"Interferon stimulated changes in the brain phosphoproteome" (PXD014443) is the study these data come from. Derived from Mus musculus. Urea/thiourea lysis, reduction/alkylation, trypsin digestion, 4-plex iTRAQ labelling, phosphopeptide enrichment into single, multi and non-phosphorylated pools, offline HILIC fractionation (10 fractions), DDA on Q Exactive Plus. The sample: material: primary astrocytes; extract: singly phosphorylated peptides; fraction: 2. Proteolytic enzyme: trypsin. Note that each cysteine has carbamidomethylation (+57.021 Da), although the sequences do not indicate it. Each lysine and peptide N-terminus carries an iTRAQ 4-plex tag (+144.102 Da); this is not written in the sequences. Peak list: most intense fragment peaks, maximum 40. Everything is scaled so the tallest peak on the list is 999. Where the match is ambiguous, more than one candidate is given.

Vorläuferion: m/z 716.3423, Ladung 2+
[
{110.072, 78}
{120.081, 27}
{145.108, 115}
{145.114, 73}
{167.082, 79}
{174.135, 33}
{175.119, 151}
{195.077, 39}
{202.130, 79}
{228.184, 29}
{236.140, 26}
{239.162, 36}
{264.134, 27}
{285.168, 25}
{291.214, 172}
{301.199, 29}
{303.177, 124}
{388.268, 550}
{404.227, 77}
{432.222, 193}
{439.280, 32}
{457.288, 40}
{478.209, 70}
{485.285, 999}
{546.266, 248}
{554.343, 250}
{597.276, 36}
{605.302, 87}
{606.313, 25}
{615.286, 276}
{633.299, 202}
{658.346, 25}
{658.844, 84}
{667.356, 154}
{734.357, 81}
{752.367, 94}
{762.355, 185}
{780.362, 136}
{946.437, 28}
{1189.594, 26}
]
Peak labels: 291.214 -> y1; 388.268 -> y2; 202.130 -> b1; 303.177 -> b2; 432.222 -> b3; 546.266 -> b4; 633.299 -> b5; 780.362 -> b6; 457.288 -> y3-H3PO4; 554.343 -> y4-H3PO4; 285.168 -> b2-H2O; 615.286 -> b5-H2O; 762.355 -> b6-H2O; 946.437 -> b8-H3PO4; 174.135 -> a1; 404.227 -> a3; 605.302 -> a5; 752.367 -> a6; 667.356 -> precursor-H3PO4++; 120.081 -> immonium F; 145.108 -> whole tag
Leading candidate: GTENSFPS(+79.97)PK (near certain, 99%)
Formula: C54[13C]6H95N14[15N]2O22P
Calculated mass: 1430.6686 Da
Precursor error: +1.0 ppm
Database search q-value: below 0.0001
Protein match: Nuclear distribution protein nudE-like 1 (Ndel1, Q9ERR1)
Organism: Mus musculus
Stretches of unproven order: P7-S8